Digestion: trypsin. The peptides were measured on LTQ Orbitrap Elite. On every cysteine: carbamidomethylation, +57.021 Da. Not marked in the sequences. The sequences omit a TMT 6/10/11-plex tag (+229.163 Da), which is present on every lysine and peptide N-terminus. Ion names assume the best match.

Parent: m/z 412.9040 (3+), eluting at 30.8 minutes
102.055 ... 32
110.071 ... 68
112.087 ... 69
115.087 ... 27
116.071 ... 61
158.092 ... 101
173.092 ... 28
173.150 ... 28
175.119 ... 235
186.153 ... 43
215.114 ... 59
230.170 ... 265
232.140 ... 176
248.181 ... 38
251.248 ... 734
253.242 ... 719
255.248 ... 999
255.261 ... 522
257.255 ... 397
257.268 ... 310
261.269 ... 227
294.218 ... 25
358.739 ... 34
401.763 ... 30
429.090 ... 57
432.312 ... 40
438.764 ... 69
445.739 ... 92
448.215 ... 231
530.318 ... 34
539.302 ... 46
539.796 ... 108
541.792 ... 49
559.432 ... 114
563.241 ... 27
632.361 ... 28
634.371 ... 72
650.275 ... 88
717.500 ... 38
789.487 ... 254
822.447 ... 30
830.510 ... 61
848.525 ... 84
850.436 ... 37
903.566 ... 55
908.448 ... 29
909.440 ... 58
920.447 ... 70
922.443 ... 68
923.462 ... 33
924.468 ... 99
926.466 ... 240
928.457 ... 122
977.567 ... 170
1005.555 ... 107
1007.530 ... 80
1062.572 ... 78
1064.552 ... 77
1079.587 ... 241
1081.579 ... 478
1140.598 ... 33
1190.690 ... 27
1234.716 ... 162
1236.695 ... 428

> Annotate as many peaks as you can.
175.119 y_1, 232.140 y_2, 448.215 y_4, 563.241 y_5, 650.275 y_6, 294.218 b_1++, 789.487 b_3, 438.764 b_4++, 1005.555 b_5, 158.092 y_1-NH3, 215.114 y_2-NH3, 559.432 a_1, 977.567 a_5, 1236.695 prec, 102.055 imm(E), 112.087 imm(R-NH3), 230.170 cleaved tag

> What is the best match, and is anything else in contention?
KSDSEGR
Probability correct: 99%

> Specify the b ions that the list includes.
b1, b3, b4 and b5.